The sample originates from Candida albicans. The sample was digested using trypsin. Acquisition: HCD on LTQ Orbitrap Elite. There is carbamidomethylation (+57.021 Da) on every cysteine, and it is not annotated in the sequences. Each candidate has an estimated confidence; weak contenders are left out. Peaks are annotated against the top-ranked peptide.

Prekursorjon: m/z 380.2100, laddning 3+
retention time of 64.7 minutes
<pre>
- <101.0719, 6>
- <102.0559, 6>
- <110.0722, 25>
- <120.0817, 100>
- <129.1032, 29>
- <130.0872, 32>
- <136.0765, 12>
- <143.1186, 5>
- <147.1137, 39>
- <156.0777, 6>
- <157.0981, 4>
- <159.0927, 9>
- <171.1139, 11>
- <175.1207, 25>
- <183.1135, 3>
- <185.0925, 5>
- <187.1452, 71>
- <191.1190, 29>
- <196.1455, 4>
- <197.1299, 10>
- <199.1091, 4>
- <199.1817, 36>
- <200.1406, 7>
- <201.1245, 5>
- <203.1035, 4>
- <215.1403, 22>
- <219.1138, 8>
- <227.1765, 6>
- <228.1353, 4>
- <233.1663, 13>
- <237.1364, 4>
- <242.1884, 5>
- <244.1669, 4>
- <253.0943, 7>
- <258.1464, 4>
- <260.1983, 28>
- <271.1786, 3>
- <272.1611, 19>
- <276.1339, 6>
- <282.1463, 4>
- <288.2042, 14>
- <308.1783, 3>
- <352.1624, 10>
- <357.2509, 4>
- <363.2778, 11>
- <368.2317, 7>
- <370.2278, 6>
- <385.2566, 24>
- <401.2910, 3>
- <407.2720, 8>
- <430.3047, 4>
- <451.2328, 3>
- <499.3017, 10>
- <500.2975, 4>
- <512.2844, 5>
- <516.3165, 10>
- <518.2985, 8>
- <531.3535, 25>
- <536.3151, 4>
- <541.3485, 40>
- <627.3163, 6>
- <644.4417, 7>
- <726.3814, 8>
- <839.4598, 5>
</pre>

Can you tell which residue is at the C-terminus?
That is lysine (K).

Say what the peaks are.
| m/z | ion |
|---|---|
| 147.1137 | y1 +K |
| 512.2844 | y4 +HVE |
| 627.3163 | y5 +D |
| 726.3814 | y6 +V |
| 839.4598 | y7 +L |
| 199.1091 | b2 +PT |
| 129.1032 | y1-H2O |
| 130.0872 | y1-NH3 |
| 258.1464 | y2-H2O |
| 282.1463 | b3-H2O |
| 171.1139 | a2 |
| 272.1611 | a3 |
| 102.0559 | immonium E |
| 110.0722 | immonium H |

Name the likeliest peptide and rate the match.
1. PTTLVDHVEK: secure, 98%